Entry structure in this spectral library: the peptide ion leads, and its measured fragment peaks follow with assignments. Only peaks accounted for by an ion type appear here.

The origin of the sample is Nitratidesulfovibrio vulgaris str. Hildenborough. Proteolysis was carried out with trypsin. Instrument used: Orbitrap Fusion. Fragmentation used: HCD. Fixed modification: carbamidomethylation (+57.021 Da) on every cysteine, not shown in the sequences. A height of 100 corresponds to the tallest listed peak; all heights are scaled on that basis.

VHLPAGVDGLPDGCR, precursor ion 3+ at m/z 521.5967
175.119 28 y(1)
302.630 50 y(5)++
350.220 17 b(3)
392.173 46 y(3)
507.200 17 y(4)
575.334 16 b(6)
587.228 11 y(5)-NH3
604.254 100 y(5)
846.453 30 b(9)
Probability correct: 0.99

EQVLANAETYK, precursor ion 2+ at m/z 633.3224
102.055 9 a(1)
136.076 13 immonium Y
147.113 7 y(1)
240.099 68 b(2)-H2O
241.083 9 b(2)-NH3
258.110 47 b(2)
310.178 12 y(2)
339.168 60 b(3)-H2O
357.178 15 b(3)
411.225 24 y(3)
452.254 8 b(4)-H2O
540.268 10 y(4)
611.307 17 y(5)
708.319 4 y(6)-NH3
725.350 43 y(6)
796.388 100 y(7)
909.473 79 y(8)
1008.541 47 y(9)
Probability correct: 0.99

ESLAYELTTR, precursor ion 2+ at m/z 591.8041
102.056 5 a(1)
136.076 10 immonium Y
157.134 4 internal-LA-CO
173.129 4 internal-SL-CO
175.120 8 y(1)
185.130 6 internal-LA
187.145 4 internal-LT-CO
189.088 13 a(2)
199.072 17 b(2)-H2O
201.124 4 internal-SL
207.114 6 internal-AY-CO
215.140 4 internal-LT
217.083 13 b(2)
235.109 6 internal-AY
276.169 4 y(2)
293.115 6 internal-YE
312.157 35 b(3)-H2O
330.167 9 b(3)
360.190 5 y(3)-NH3
377.216 15 y(3)
383.194 19 b(4)-H2O
490.301 33 y(4)
601.333 7 y(5)-H2O
619.344 61 y(5)
782.408 100 y(6)
853.446 80 y(7)
966.530 18 y(8)
Probability correct: 0.99